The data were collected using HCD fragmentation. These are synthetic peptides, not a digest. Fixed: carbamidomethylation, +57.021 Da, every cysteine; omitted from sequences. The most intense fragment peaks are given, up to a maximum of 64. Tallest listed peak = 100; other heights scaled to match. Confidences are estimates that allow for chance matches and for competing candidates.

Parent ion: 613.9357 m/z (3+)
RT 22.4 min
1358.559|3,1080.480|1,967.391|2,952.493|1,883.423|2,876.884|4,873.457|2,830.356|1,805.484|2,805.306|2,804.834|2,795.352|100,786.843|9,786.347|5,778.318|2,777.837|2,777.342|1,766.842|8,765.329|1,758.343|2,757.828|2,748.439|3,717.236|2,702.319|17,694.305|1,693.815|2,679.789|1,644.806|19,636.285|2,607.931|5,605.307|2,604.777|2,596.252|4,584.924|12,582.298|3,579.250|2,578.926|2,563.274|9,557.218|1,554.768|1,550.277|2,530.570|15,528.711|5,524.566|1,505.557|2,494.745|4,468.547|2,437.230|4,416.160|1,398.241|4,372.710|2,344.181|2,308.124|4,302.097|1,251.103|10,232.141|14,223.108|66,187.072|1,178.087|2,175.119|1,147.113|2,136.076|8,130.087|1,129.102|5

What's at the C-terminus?
Arginine [R].

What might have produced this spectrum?
- SYGEDYHDELQRDGR, near certain

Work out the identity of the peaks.
136.076 is immonium Y, 175.119 is y1, 187.072 is int. GE, 223.108 is a2, 232.141 is y2, 251.103 is b2, 302.097 is int. GED, 308.124 is b3, 372.710 is y6^2, 416.160 is int. DYH, 437.230 is y7^2, 494.745 is y8^2, 530.570 is y13^3, 563.274 is y9^2, 584.924 is y14^3, 607.931 is p-H2O^3, 644.806 is y10^2, 702.319 is y11^2, 757.828 is y12-H2O^2, 766.842 is y12^2, 786.347 is y13-H2O^2, 786.843 is y13-NH3^2, 795.352 is y13^2, 804.834 is b13^2, 873.457 is y7, 876.884 is y14^2